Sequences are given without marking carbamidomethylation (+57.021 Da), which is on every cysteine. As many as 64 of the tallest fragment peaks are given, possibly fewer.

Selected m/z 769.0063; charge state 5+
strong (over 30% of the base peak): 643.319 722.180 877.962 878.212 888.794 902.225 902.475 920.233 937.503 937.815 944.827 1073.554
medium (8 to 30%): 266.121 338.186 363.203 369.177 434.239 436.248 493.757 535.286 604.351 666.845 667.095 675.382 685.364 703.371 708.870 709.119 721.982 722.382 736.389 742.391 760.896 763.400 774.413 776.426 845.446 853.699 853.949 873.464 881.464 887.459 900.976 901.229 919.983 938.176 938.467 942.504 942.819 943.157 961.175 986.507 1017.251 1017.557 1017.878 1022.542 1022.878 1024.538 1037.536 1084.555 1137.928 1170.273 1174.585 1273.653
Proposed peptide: VAAPPPAATPAAPAPAAEKPVEKP[Oxidation]GHQVTSPFVGTFYR (confidence 0.25); alternatively VAAPPPAATP[Oxidation]AAPAPAAEKPVEKPGHQVTSPFVGTFYR (confidence 0.05); alternatively other (confidence 0.70)
These differ only in where the modification sits.
Assignments (first sequence):
| m/z | ion |
|---|---|
| 338.186 | y2 |
| 363.203 | internal APPP |
| 369.177 | internal PAAE |
| 434.239 | internal PPPAA |
| 436.248 | b5 |
| 493.757 | y8^2 |
| 535.286 | internal PPPAAT |
| 604.351 | b7 |
| 643.319 | y5 |
| 675.382 | b8 |
| 742.391 | y6 |
| 760.896 | y13-H2O^2 |
| 776.426 | b9 |
| 942.819 | y26^3 |
| 943.157 | y26^3+i |
| 986.507 | y8 |
| 1022.542 | y29^3 |
| 1022.878 | y29^3+i |
| 1073.554 | y9 |
| 1174.585 | y10 |
| 1273.653 | y11 |

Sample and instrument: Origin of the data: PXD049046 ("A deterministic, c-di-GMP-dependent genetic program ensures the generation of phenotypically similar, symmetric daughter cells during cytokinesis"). The sample analysed here came from Myxococcus xanthus. Conditions of this sample: material: cells; treatment: biotin 100 µM and cephalexin 35 µg/ml; time: 4 h; medium: 1% CTT liquid medium; extract: streptavidin enrichment of biotinylated proteins, on-bead tryptic digest. Cleaved with trypsin. Instrument: Orbitrap Exploris 480, HCD.